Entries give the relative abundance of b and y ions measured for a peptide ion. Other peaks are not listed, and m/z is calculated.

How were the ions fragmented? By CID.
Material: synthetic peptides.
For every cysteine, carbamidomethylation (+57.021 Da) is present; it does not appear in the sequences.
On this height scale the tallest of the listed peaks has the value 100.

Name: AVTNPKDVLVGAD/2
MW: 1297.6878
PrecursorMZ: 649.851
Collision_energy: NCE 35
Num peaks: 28
205.082 3 y2
262.103 23 y3
272.160 3 b3
361.172 22 y4
386.203 10 b4
413.227 2 b8++
457.253 2 y9++
469.769 6 b9++
474.256 14 y5
483.256 6 b5
514.275 9 y10++
519.303 20 b10++
547.814 78 b11++
564.798 22 y11++
573.324 21 y6
583.332 93 b12++
611.351 31 b6
614.333 62 y12++
688.351 12 y7
726.378 13 b7
816.446 10 y8
825.446 23 b8
913.499 16 y9
938.531 52 b9
1027.542 7 y10
1037.599 100 b10
1094.620 14 b11
1128.589 2 y11

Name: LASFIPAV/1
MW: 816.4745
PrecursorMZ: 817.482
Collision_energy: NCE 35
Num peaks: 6
286.176 16 y3
399.260 3 y4
419.229 22 b4
532.313 100 b5
629.366 3 b6
700.403 11 b7

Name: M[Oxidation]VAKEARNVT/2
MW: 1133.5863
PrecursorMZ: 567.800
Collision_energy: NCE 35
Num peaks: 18
219.134 12 y2
247.111 25 b2
318.148 21 b3
345.182 4 y6++
401.716 8 b7++
409.230 4 y7++
444.749 12 y8++
458.737 17 b8++
489.278 17 y4
494.283 50 y9++
508.271 100 b9++
560.315 38 y5
646.323 8 b6
689.358 67 y6
802.424 4 b7
817.453 29 y7
888.490 33 y8
987.558 4 y9

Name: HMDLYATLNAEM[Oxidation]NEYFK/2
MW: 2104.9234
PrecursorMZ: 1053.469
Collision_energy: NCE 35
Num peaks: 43
294.181 3 y2
384.134 14 b3
457.245 16 y3
473.229 11 b8++
497.218 39 b4
524.226 5 y8++
565.769 3 b10++
581.248 8 y9++
586.287 8 y4
630.290 3 b11++
637.790 4 y10++
660.281 50 b5
688.314 8 y11++
700.330 28 y5
703.808 22 b12++
731.318 78 b6
760.829 12 b13++
805.364 3 y13++
825.350 47 b14++
832.366 49 b7
847.365 33 y6
906.882 7 b15++
919.419 12 y15++
945.450 70 b8
976.408 43 y7
980.416 22 b16++
984.940 16 y16++
1059.493 9 b9
1130.530 51 b10
1161.488 100 y9
1259.573 29 b11
1274.572 54 y10
1375.620 82 y11
1406.608 11 b12
1446.657 66 y12
1520.651 3 b13
1609.720 37 y13
1649.693 21 b14
1722.804 26 y14
1812.757 9 b15
1837.831 34 y15
1959.825 11 b16
1968.872 3 y16

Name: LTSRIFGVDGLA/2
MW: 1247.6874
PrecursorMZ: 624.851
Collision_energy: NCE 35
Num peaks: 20
203.139 3 y2
260.160 1 y3
375.187 3 y4
437.761 2 b8++
458.272 4 b4
474.256 3 y5
495.274 7 b9++
523.785 57 b10++
531.277 8 y6
568.309 4 y11++
571.356 29 b5
580.327 100 b11++
678.346 5 y7
718.425 13 b6
775.446 3 b7
791.430 2 y8
874.515 28 b8
947.531 2 y9
989.541 9 b9
1046.563 21 b10

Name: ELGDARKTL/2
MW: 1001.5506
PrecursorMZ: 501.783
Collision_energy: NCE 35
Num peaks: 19
233.150 19 y2
243.134 12 b2
259.176 1 y4++
294.695 43 y5++
352.208 8 y6++
361.245 4 y3
380.719 56 y7++
385.711 6 b7++
415.182 7 b4
436.235 100 b8++
437.261 81 y8++
486.219 3 b5
517.346 5 y4
588.383 53 y5
642.321 4 b6
703.410 8 y6
760.431 69 y7
770.416 23 b7
871.463 4 b8

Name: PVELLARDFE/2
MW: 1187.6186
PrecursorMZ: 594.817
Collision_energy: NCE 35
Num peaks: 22
197.128 18 b2
295.129 11 y2
326.171 34 b3
390.242 6 b7++
410.156 6 y3
432.235 2 y7++
439.255 47 b4
447.756 34 b8++
496.756 3 y8++
521.290 32 b9++
546.290 5 y9++
552.339 44 b5
566.257 44 y4
623.376 14 b6
637.294 92 y5
750.378 72 y6
779.477 23 b7
863.462 53 y7
894.504 35 b8
992.505 100 y8
1041.573 29 b9
1091.573 8 y9

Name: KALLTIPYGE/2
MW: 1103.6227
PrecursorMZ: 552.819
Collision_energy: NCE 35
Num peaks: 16
205.082 4 y2
313.223 3 b3
368.145 2 y3
369.250 1 b7++
426.307 16 b4
465.198 100 y4
479.292 8 b9++
527.355 35 b5
578.282 35 y5
640.439 86 b6
679.330 11 y6
737.492 3 b7
792.414 4 y7
900.555 16 b8
905.498 1 y8
957.577 8 b9

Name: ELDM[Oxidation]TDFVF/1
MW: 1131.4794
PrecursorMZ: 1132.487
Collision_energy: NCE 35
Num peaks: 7
505.196 2 b4
606.244 2 b5
721.271 9 b6
775.333 2 y6
868.339 27 b7
890.360 2 y7
967.408 100 b8